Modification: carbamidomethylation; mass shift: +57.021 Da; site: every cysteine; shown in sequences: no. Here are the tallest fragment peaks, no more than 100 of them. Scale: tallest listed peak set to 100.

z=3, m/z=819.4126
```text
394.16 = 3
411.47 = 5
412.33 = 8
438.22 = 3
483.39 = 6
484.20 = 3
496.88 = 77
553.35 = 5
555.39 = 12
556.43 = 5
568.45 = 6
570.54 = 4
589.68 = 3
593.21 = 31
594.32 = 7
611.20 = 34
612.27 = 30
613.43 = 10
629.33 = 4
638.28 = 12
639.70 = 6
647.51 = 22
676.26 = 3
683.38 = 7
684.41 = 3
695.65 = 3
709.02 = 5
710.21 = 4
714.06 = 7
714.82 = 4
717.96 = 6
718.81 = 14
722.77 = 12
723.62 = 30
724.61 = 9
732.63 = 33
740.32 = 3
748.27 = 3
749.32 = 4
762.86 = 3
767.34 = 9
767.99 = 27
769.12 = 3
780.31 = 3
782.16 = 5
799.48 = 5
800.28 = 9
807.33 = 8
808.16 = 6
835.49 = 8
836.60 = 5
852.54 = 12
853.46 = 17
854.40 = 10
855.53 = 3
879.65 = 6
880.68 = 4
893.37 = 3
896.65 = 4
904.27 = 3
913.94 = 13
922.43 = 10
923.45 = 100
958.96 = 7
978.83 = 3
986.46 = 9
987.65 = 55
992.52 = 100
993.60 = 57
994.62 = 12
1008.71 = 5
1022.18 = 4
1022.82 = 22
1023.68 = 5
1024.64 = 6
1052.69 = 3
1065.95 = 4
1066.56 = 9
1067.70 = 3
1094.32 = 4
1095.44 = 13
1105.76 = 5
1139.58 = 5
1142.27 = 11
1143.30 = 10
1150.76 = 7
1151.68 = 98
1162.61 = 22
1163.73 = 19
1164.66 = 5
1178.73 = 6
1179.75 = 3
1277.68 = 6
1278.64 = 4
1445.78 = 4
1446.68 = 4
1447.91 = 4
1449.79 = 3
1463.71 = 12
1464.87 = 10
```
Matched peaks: no assignments
Likeliest peptide: no reliable match
Observed mass: 2455.216 Da

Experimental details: Sample: Homo sapiens. Sample details: material: ancient dental calculus; protein fraction: insoluble (GuHCl). Peptides were generated by digestion with trypsin. Fragment masses are of low resolution, good to about 0.5 m/z.